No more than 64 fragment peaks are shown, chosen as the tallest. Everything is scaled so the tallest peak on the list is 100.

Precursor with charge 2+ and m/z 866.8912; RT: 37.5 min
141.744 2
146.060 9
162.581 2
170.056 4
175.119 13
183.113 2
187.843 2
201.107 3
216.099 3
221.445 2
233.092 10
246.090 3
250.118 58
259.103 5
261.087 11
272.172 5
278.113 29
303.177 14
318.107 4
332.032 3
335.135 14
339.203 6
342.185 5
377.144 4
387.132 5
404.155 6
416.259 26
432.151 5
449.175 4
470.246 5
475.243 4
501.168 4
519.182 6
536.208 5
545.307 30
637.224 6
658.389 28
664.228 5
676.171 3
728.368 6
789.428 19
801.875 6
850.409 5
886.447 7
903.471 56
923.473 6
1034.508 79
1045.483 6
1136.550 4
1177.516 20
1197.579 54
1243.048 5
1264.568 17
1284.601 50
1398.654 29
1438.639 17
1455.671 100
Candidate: NYGNSYMNMLEIQR - 99%
Mods: none
Elemental formula: C73H113N21O24S2
Calculated monoisotopic mass: 1731.7709 Da
Error: -1.7 ppm
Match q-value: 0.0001
Precursor neutral mass: 1731.768 Da
Residues whose order the peaks leave open: N1-Y2
Annotated peaks:
mz,ion
1455.671,y12
1034.508,y8
250.118,a2
903.471,y7
1197.579,y9
1284.601,y10
545.307,y4
278.113,b2
1398.654,y11
658.389,y5
416.259,y3
789.428,y6
1438.639,y12-NH3
303.177,y2
335.135,b3
175.119,y1
261.087,b2-NH3
886.447,y7-NH3
519.182,b5-NH3
432.151,b4-NH3
259.103,internal-GNS
536.208,b5
449.175,b4
318.107,b3-NH3
246.090,internal-MN

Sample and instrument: The origin of the sample is Arabidopsis thaliana. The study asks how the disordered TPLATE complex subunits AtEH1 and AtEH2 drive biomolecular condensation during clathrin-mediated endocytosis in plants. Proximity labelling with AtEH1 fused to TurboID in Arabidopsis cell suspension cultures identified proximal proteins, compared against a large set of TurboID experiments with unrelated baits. Recorded for this sample: strain: PSB-D; material: cell suspension culture. The digestion used trypsin. Analysis was carried out on Q Exactive.